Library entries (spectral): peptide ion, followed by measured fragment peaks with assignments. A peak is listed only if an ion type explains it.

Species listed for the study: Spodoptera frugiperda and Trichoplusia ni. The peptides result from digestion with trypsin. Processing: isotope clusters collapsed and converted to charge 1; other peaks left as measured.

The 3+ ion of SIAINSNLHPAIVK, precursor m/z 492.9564
<pre>
110.07 <10> <imm. H>
129.10 <10> <y1-H2O>
130.09 <8> <y1-NH3>
147.11 <12> <y1>
173.13 <100> <a2>
201.12 <19> <b2>
246.18 <7> <y2>
272.16 <5> <b3>
282.18 <8> <internal PAI>
299.17 <2> <internal AIN>
316.13 <2> <internal NSN>
430.30 <2> <y4>
527.35 <19> <y5>
664.42 <6> <y6>
777.50 <2> <y7>
891.54 <3> <y8>
978.58 <6> <y9>
1092.62 <10> <y10>
</pre>
Match confidence: very strong, 99%

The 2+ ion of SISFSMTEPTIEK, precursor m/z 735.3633
<pre>
120.08 <19> <imm. F>
129.10 <5> <y1-H2O>
130.09 <3> <y1-NH3>
147.11 <7> <y1>
173.13 <100> <a2>
181.10 <5> <internal PT-H2O>
191.08 <3> <internal SM-CO>
199.11 <6> <internal PT>
201.12 <32> <b2>
207.11 <31> <internal SF-CO>
213.09 <2> <internal TE-H2O>
215.14 <2> <internal TI>
219.08 <2> <internal SM>
231.10 <2> <internal TE>
235.11 <12> <internal SF>
243.13 <3> <internal IE>
258.15 <7> <y2-H2O>
270.15 <18> <b3-H2O>
276.16 <7> <y2>
288.16 <10> <b3>
294.18 <6> <internal PTI-H2O>
304.13 <8> <internal SFS-H2O>
312.19 <4> <internal PTI>
322.14 <7> <internal SFS>
389.24 <6> <y3>
441.24 <10> <internal EPTI>
490.29 <2> <y4>
569.33 <5> <y5-H2O>
587.34 <44> <y5>
698.37 <5> <y6-H2O>
716.38 <5> <y6>
817.43 <12> <y7>
948.47 <8> <y8>
1017.49 <3> <y9-H2O>
1035.50 <17> <y9>
1182.57 <3> <y10>
1269.60 <8> <y11>
</pre>
Match confidence: very strong, 99%

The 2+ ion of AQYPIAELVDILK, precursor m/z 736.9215
<pre>
129.10 <7> <y1-H2O>
130.09 <5> <y1-NH3>
136.08 <14> <imm. Y>
147.11 <11> <y1>
172.11 <4> <a2>
183.08 <36> <b2-NH3>
183.15 <25> <internal PI-CO>
200.10 <100> <b2>
201.09 <3> <internal AE>
211.14 <11> <internal PI>
215.14 <3> <internal EL-CO>
233.13 <4> <internal YP-CO>
243.13 <5> <internal EL>
260.20 <6> <y2>
261.12 <5> <internal YP>
282.18 <9> <internal PIA>
314.17 <7> <internal IAE>
328.19 <5> <internal LVD>
363.17 <8> <b3>
373.28 <6> <y3>
411.22 <16> <internal PIAE>
441.27 <2> <internal LVDI>
457.23 <3> <internal ELVD>
488.31 <9> <y4>
524.31 <14> <internal PIAEL>
587.38 <6> <y5>
623.38 <7> <internal PIAELV>
700.46 <8> <y6>
829.50 <7> <y7>
900.54 <17> <y8>
1013.63 <9> <y9>
1110.68 <38> <y10>
1273.74 <8> <y11>
</pre>
Match confidence: very strong, 99%